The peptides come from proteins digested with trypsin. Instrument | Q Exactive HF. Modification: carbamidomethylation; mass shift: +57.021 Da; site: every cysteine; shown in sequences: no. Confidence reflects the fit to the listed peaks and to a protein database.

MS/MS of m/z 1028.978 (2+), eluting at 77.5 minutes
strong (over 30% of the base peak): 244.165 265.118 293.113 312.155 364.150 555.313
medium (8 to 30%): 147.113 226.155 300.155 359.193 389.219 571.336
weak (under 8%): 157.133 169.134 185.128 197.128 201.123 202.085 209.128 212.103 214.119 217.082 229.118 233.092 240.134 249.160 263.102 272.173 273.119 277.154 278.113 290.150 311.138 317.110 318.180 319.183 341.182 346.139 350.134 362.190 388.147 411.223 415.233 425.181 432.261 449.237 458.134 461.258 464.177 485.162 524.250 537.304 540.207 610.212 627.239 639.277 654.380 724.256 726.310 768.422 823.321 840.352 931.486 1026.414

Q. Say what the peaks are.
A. y(1) (147.113), y(2) (244.165), y(3) (359.193), y(5) (555.313), y(6) (654.380), y(7) (768.422), y(8) (931.486), b(2) (293.113), b(3) (364.150), y(2)-H2O (226.155), y(3)-H2O (341.182), y(5)-H2O (537.304), b(3)-H2O (346.139), a(2) (265.118), internal AL-CO (157.133), internal VP-CO (169.134), internal AL (185.128), internal VP (197.128), internal LD-CO (201.123), internal NV (214.119), internal LD (229.118), internal DF (263.102), internal ANS (273.119), internal YN (278.113), internal ALD (300.155), internal FY (311.138), internal PVD (312.155), internal NSD (317.110), internal SDF (350.134), internal DANS (388.147), internal VPVD (411.223), internal FYN (425.181), internal NSDF (464.177), internal FYNV (524.250), internal DFYN (540.207)

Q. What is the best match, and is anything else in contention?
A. YEALDANSDFYNVPVDPK
Confidence: very strong, 99%

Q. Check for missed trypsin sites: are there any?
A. Zero missed sites.

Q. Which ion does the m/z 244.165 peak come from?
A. For m/z 244.165, the assignment is y(2): the last 2 residues (PK), charge 1+.

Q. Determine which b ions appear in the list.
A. b2 and b3.